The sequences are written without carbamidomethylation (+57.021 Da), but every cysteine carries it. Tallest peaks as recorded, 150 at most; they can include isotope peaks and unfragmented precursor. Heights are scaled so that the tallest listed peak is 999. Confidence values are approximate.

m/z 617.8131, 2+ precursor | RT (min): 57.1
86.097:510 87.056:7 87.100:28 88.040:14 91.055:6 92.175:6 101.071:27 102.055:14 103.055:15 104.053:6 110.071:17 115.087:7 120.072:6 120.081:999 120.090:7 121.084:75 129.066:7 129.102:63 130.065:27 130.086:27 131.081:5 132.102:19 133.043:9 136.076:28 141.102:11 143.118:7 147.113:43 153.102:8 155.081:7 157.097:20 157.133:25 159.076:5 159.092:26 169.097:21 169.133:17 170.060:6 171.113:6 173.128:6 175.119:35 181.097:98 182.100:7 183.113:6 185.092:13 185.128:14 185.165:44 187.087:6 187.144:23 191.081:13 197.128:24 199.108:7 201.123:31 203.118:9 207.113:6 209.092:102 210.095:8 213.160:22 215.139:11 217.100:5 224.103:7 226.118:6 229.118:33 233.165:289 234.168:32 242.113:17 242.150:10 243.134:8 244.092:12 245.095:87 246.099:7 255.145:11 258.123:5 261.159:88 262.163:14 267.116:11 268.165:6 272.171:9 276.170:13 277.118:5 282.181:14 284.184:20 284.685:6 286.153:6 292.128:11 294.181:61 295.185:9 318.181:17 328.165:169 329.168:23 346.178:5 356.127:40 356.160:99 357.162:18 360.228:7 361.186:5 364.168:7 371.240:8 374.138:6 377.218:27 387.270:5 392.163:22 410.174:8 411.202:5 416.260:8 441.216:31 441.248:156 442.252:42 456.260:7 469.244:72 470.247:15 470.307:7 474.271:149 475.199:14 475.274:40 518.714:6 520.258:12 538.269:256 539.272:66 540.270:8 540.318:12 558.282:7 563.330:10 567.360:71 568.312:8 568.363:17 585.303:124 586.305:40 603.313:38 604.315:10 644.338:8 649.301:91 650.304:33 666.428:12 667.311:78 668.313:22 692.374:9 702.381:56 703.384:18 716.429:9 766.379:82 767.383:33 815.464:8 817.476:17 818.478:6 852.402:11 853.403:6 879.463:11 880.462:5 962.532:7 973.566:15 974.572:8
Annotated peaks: 147.113 is y1, 294.181 is y2, 441.216 is y3, 538.269 is y4, 667.311 is y5, 766.379 is y6, 879.463 is y7, 209.092 is b2, 356.160 is b3, 469.244 is b4, 568.312 is b5, 129.102 is y1-H2O, 130.086 is y1-NH3, 276.170 is y2-H2O, 377.218 is y3-CH4SO, 474.271 is y4-CH4SO, 520.258 is y4-H2O, 603.313 is y5-CH4SO, 649.301 is y5-H2O, 702.381 is y6-CH4SO, 815.464 is y7-CH4SO, 962.532 is y8-CH4SO, 191.081 is b2-H2O, 181.097 is a2, 328.165 is a3, 441.248 is a4, 540.318 is a5, 185.165 is int. LV-CO, 201.123 is int. VE-CO, 213.160 is int. LV, 217.100 is int. PM(ox)-CO, 229.118 is int. VE, 233.165 is int. FL-CO, 245.095 is int. PM(ox), 261.159 is int. FL, 356.127 is int. EPM(ox)-H2O, 360.228 is int. FLV, 374.138 is int. EPM(ox), 392.163 is int. PM(ox)F, 86.097 is immonium L/I, 101.071 is immonium Q, 102.055 is immonium E, 104.053 is immonium M, 120.081 is immonium F, 87.100 is immonium L/I isotope, 121.084 is immonium F isotope, 182.100 is a2 isotope, 210.095 is b2 isotope, 234.168 is int. FL-CO isotope, 246.099 is int. PM(ox) isotope, 262.163 is int. FL isotope, 295.185 is y2 isotope, 329.168 is a3 isotope, 357.162 is b3 isotope, 442.252 is a4 isotope, 470.247 is b4 isotope, 475.274 is y4-CH4SO isotope, 539.272 is y4 isotope, 604.315 is y5-CH4SO isotope, 650.304 is y5-H2O isotope, 668.313 is y5 isotope, 703.384 is y6-CH4SO isotope, 767.383 is y6 isotope, 880.462 is y7 isotope
Best candidate: (pyro)-QPFLVEPM(ox)FK
Certainty: 0.99
Competing matches: none
Mods: cyclisation to pyroglutamate on the N-terminus and oxidation on M8
Formula: C60H87N11O15S
Mass error: +1.0 ppm
Explained intensity: 80%
Bond coverage: 8 of 9
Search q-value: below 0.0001
From protein: Iron(III) ABC transporter, periplasmic iron-compound-binding protein (fbpA, B6EL20)

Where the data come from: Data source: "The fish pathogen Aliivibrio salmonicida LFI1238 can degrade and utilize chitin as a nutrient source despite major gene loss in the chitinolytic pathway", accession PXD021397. Sample origin: Aliivibrio salmonicida LFI1238. Recorded for this sample: strain: LFI1238; medium: minimal medium with 1% beta-chitin as sole carbon source; time: mid-exponential phase. Protease for the digest: trypsin. Instrument: Q Exactive; fragmentation: HCD.